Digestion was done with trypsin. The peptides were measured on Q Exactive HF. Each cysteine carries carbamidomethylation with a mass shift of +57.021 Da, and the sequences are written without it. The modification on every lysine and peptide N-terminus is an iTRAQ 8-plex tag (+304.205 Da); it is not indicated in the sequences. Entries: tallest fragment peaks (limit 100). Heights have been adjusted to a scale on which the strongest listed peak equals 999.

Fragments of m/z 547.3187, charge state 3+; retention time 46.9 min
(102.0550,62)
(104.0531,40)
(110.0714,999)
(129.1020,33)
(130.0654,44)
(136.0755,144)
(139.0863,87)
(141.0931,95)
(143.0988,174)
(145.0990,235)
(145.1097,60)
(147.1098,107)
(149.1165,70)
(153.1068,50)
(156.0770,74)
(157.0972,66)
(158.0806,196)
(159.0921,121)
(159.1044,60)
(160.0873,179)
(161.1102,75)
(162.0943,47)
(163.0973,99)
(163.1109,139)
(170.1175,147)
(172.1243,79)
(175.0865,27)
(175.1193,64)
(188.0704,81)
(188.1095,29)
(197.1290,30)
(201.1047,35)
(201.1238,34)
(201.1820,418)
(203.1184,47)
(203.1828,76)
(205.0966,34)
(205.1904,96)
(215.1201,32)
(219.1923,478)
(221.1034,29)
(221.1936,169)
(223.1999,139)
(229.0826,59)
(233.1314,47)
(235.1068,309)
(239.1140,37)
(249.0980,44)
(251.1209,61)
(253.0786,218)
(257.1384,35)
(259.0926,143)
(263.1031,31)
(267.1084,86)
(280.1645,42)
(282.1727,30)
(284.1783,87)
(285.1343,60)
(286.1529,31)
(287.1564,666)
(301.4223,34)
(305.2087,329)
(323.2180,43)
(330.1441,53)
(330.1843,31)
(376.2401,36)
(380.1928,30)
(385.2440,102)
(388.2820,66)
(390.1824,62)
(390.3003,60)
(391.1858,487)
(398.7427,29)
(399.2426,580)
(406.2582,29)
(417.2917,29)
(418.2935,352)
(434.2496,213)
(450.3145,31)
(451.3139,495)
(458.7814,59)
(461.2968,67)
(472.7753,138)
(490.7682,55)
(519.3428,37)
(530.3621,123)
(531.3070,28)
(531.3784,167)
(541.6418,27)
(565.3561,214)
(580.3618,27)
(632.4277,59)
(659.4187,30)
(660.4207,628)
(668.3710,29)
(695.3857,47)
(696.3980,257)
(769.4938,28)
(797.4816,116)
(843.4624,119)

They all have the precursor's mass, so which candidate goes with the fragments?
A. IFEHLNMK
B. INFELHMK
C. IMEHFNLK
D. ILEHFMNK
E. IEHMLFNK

Option D.

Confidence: 0.99
Ions assigned:
y1 451.3139
y2 565.3561
y3 696.3980
y4 843.4624
y5^2 490.7682
b1 418.2935
b2 531.3784
b3 660.4207
b4 797.4816
b4^2 399.2426
b5^2 472.7753
a1 390.3003
a3 632.4277
precursor-NH3^3 541.6418
internal LEH 380.1928
immonium E 102.0550
immonium M 104.0531
immonium H 110.0714
intact tag 305.2087